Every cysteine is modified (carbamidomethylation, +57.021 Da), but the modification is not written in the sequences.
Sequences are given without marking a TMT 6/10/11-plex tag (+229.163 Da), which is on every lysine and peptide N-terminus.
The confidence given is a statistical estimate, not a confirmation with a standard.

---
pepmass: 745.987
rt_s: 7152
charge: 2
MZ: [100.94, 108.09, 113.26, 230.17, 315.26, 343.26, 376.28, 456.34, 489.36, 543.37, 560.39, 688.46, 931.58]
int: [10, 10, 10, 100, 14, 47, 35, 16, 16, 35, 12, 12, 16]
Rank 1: IISLFQALK [0.99]
Mods: only the fixed ones
Elemental formula: C66[13C]8H125N13[15N]2O16
Theoretical neutral mass: 1489.9638 Da
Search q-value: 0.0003
From protein: Epiplakin isoform X1 (eppk1, A0AC58HX54)
Taxon: Danio rerio
Neutral mass: 1489.959 Da
Order not fixed by the main ion series: L4-F5
Marked peaks:
cleaved tag 230.17
a(1) 315.26
b(1) 343.26
y(1) 376.28
b(2) 456.34
y(2) 489.36
b(3) 543.37
y(3) 560.39
y(4) 688.46
b(6) 931.58

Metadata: Biological source: Danio rerio. Conditions of this sample: material: testis; time: 21 days exposure. Protease for the digest: trypsin. Source instrument: Q Exactive.